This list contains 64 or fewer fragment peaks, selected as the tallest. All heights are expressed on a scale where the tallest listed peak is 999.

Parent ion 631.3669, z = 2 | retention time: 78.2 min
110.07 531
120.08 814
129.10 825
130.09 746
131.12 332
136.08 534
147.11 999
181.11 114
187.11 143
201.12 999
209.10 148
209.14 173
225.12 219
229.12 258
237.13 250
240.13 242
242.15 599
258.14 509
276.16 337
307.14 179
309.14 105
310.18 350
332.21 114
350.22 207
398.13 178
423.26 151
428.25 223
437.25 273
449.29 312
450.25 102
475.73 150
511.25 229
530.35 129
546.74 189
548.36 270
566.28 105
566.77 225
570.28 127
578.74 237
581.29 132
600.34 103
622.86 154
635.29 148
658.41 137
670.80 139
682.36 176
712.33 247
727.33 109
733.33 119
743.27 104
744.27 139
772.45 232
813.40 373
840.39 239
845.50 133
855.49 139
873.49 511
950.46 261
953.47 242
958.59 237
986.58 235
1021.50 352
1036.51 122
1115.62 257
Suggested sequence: RIFIGANTLEK
Probability: 99%
Next best: none found
Mods: none | Chemical formula: C57H96N16O16 | Theoretical neutral mass: 1260.7190 Da | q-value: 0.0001 | Observed mass: 1260.719 Da | Residues whose order the peaks leave open: R1-I4, G5-A6
Ions assigned:
120.08,immonium F
129.10,y1-H2O
130.09,y1-NH3
147.11,y1
258.14,y2-H2O
276.16,y2
428.25,b8-H2O(2+)
437.25,b8(2+)
530.35,b4
622.86,parent-NH3(2+)
658.41,b6
772.45,b7
845.50,a8
855.49,b8-H2O
873.49,b8
958.59,a9
986.58,b9
1115.62,b10
Further peaks fit a co-eluting peptide: LQAHMMQLYK, charge 2, m/z 631.82; its peaks: b2 242.15, y2 310.18, y3 423.26, b4 450.25, b5 581.29, y5 682.36, b6 712.33, y6 813.40, b7 840.39, y7 950.46, b8 953.47, y8 1021.50

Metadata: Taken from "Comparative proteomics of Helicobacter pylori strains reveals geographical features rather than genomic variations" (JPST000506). Sample conditions: organism: Helicobacter pylori. Protein cleavage by trypsin.